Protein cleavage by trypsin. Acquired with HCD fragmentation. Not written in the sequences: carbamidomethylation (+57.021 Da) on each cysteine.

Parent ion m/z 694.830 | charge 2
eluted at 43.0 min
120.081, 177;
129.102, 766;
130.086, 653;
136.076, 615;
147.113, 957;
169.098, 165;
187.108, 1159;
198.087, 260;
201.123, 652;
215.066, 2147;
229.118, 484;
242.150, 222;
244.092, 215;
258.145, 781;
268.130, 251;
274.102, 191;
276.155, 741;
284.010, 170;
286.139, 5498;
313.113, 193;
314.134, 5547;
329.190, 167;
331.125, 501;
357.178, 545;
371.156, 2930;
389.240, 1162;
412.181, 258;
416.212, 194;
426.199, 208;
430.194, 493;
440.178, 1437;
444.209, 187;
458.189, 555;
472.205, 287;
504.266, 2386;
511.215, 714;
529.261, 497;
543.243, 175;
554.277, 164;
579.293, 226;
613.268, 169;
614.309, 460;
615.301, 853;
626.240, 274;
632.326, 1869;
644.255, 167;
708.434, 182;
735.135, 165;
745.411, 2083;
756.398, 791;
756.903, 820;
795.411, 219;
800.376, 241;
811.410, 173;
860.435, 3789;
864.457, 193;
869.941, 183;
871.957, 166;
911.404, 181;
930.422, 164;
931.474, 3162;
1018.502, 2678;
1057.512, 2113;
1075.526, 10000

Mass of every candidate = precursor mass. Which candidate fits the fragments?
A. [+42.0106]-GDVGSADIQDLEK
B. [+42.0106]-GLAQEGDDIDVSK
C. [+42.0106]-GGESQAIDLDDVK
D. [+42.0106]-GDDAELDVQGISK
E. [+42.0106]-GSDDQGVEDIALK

A fits best.

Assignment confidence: secure, 99%
What each peak is:
* 129.102 = y1-H2O
* 130.086 = y1-NH3
* 147.113 = y1
* 201.123 = int DI-CO
* 215.066 = b2
* 229.118 = int DI
* 242.150 = int IQ
* 244.092 = int QD
* 258.145 = y2-H2O
* 274.102 = int SAD
* 276.155 = y2
* 286.139 = a3
* 314.134 = b3
* 331.125 = int GSAD
* 357.178 = int DIQ
* 371.156 = b4
* 389.240 = y3
* 430.194 = a5
* 440.178 = b5-H2O
* 458.189 = b5
* 472.205 = int DIQD
* 504.266 = y4
* 511.215 = b6-H2O
* 529.261 = y10-H2O 2+
* 579.293 = y11-NH3 2+
* 614.309 = y5-H2O
* 615.301 = y5-NH3
* 626.240 = b7-H2O
* 632.326 = y5
* 644.255 = b7
* 745.411 = y6
* 860.435 = y7
* 931.474 = y8
* 1018.502 = y9
* 1057.512 = y10-H2O
* 1075.526 = y10